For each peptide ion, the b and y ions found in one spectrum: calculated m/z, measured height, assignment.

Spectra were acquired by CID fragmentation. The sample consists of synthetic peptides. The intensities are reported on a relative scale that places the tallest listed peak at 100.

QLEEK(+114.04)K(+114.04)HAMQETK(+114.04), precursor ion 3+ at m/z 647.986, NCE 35
  (242.1499 5) b2
  (261.1557 100) y1
  (310.1559 1) y4²⁺
  (362.2034 67) y2
  (371.1925 3) b3
  (371.6901 2) b5²⁺
  (375.6762 1) y5²⁺
  (411.1947 7) y6²⁺
  (479.7242 16) y7²⁺
  (491.2460 10) y3
  (492.7591 3) b6²⁺
  (500.2351 4) b4
  (561.2885 16) b7²⁺
  (596.8071 6) b8²⁺
  (600.7932 12) y8²⁺
  (619.3046 16) y4
  (662.3273 5) b9²⁺
  (721.8621 30) y9²⁺
  (726.3566 7) b10²⁺
  (750.3451 10) y5
  (786.3834 32) y10²⁺
  (790.8779 22) b11²⁺
  (821.3822 18) y6
  (841.4017 43) b12²⁺
  (850.9047 54) y11²⁺
  (907.4467 10) y12²⁺
  (958.4411 4) y7

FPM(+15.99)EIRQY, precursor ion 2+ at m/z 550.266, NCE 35
  (182.0812 2) y1
  (245.1284 6) b2
  (310.1397 2) y2
  (395.6995 1) b6²⁺
  (428.2051 14) y6²⁺
  (459.7287 14) b7²⁺
  (466.2408 14) y3
  (476.7315 100) y7²⁺
  (521.2064 7) b4
  (579.3250 11) y4
  (634.2905 3) b5
  (708.3675 13) y5
  (790.3916 5) b6
  (855.4029 16) y6
  (918.4502 2) b7
  (952.4557 2) y7

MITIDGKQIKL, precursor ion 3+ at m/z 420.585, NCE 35
  (245.1318 7) b2
  (343.7316 19) y6²⁺
  (457.7871 3) y8²⁺
  (508.3109 100) y9²⁺
  (564.8259 31) b10²⁺
  (574.2905 3) b5
  (801.4828 1) y7

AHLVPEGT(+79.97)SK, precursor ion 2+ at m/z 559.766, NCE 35
  (209.1033 67) b2
  (234.1448 8) y2
  (322.1874 93) b3
  (324.1792 1) b6²⁺
  (421.2558 71) b4
  (455.7177 1) y8²⁺
  (472.1803 6) y4
  (486.7130 1) b9²⁺
  (518.3085 3) b5
  (524.2472 16) y9²⁺
  (601.2229 9) y5
  (647.3511 6) b6
  (698.2756 100) y6
  (704.3726 2) b7
  (797.3441 41) y7
  (885.3866 2) b8
  (910.4282 65) y8
  (972.4186 2) b9

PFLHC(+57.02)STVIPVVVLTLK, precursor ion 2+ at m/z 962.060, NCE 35
  (358.2125 5) b3
  (361.2445 6) y3
  (471.7287 4) b8²⁺
  (474.3286 10) y4
  (491.3390 5) y9²⁺
  (495.2714 27) b4
  (528.2708 6) b9²⁺
  (540.8732 4) y10²⁺
  (573.3970 17) y5
  (576.7972 5) b10²⁺
  (591.3970 15) y11²⁺
  (626.3314 17) b11²⁺
  (634.9130 4) y12²⁺
  (655.3021 31) b5
  (672.4655 7) y6
  (675.8655 27) b12²⁺
  (725.3998 22) b13²⁺
  (742.3341 15) b6
  (771.5339 9) y7
  (781.9418 9) b14²⁺
  (783.4578 100) y14²⁺
  (832.4656 7) b15²⁺
  (839.9999 47) y15²⁺
  (843.3818 26) b7
  (868.5866 83) y8
  (913.5341 16) y16²⁺
  (942.4502 60) b8
  (981.6707 43) y9
  (1055.5343 79) b9
  (1080.7391 33) y10
  (1152.5870 5) b10
  (1181.7867 31) y11
  (1251.6554 17) b11
  (1268.8188 54) y12
  (1350.7239 20) b12
  (1428.8495 54) y13
  (1449.7922 7) b13
  (1562.8763 9) b14
  (1565.9083 6) y14
  (1663.9241 4) b15
  (1678.9924 6) y15
  (1777.0081 4) b16

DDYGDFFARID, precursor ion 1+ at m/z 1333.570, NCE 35
  (768.4039 41) y6
  (883.4308 2) y7
  (940.4523 1) y8
  (1087.4480 17) b9
  (1103.5156 100) y9
  (1200.5320 17) b10
  (1218.5426 53) y10

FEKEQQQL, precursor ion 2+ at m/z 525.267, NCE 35
  (260.1605 15) y2
  (277.1183 49) b2
  (331.6609 1) b5²⁺
  (387.2112 16) y6²⁺
  (388.2191 14) y3
  (395.6901 16) b6²⁺
  (405.2133 10) b3
  (451.7325 77) y7²⁺
  (459.7194 81) b7²⁺
  (516.2776 100) y4
  (534.2559 13) b4
  (645.3203 17) y5
  (662.3144 31) b5
  (773.4152 94) y6
  (790.3730 47) b6
  (902.4578 6) y7
  (918.4316 9) b7

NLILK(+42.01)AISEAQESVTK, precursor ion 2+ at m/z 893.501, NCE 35
  (341.2183 14) b3
  (347.2289 8) y3
  (434.2609 19) y4
  (454.3024 4) b4
  (563.3035 19) y5
  (581.8011 2) y11²⁺
  (624.4079 19) b5
  (666.8539 2) y12²⁺
  (691.3621 28) y6
  (695.4450 27) b6
  (723.3959 8) y13²⁺
  (762.3992 49) y7
  (779.9380 9) y14²⁺
  (808.5291 56) b7
  (820.4487 2) b15²⁺
  (836.4800 2) y15²⁺
  (978.4738 100) y9
  (1024.6038 12) b9
  (1091.5579 41) y10
  (1095.6409 23) b10
  (1162.5950 55) y11
  (1223.6995 12) b11
  (1332.7006 20) y12
  (1352.7421 30) b12
  (1439.7740 10) b13
  (1445.7845 20) y13
  (1538.8424 4) b14
  (1558.8687 4) y14
  (1639.8901 4) b15

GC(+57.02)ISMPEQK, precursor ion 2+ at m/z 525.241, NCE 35
  (218.0594 29) b2
  (251.1370 6) y4²⁺
  (275.1714 3) y2
  (331.1435 27) b3
  (404.2140 5) y3
  (416.7153 3) y7²⁺
  (418.1755 17) b4
  (496.7306 2) y8²⁺
  (501.2667 77) y4
  (549.2159 23) b5
  (632.3073 24) y5
  (646.2687 2) b6
  (719.3392 100) y6
  (775.3113 3) b7
  (832.4233 43) y7
  (903.3699 11) b8

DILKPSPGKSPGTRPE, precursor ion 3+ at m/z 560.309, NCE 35
  (201.1108 24) y3²⁺
  (229.1183 13) b2
  (235.6523 5) b4²⁺
  (245.1132 8) y2
  (284.1787 1) b5²⁺
  (327.6947 3) b6²⁺
  (328.6718 38) y6²⁺
  (342.2024 8) b3
  (372.1878 24) y7²⁺
  (401.2143 2) y3
  (404.7318 2) b8²⁺
  (436.2352 3) y8²⁺
  (468.7793 7) b9²⁺
  (470.2973 6) b4
  (502.2620 21) y4
  (512.2953 60) b10²⁺
  (513.2723 22) y10²⁺
  (589.3324 1) b12²⁺
  (605.3148 67) y12²⁺
  (639.8563 2) b13²⁺
  (654.3821 9) b6
  (656.3362 100) y6
  (669.3622 19) y13²⁺
  (717.9068 6) b14²⁺
  (725.9042 36) y14²⁺
  (743.3682 38) y7
  (766.4332 10) b15²⁺
  (782.4463 4) y15²⁺
  (808.4564 9) b8
  (936.5513 31) b9
  (1023.5833 4) b10

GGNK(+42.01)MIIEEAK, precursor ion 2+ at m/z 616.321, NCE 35
  (218.1499 18) y2
  (229.0931 7) b3
  (295.1632 1) y5²⁺
  (322.1653 1) b6²⁺
  (347.1925 31) y3
  (351.7053 1) y6²⁺
  (378.7073 1) b7²⁺
  (399.1987 51) b4
  (417.2255 3) y7²⁺
  (443.2286 5) b8²⁺
  (476.2351 85) y4
  (502.2783 24) y8²⁺
  (507.7499 2) b9²⁺
  (530.2391 34) b5
  (543.2684 12) b10²⁺
  (559.2997 46) y9²⁺
  (587.8105 21) y10²⁺
  (589.3192 97) y5
  (643.3232 49) b6
  (702.4033 67) y6
  (756.4073 43) b7
  (833.4437 100) y7
  (885.4499 22) b8
  (1003.5493 16) y8
  (1014.4924 29) b9
  (1085.5295 39) b10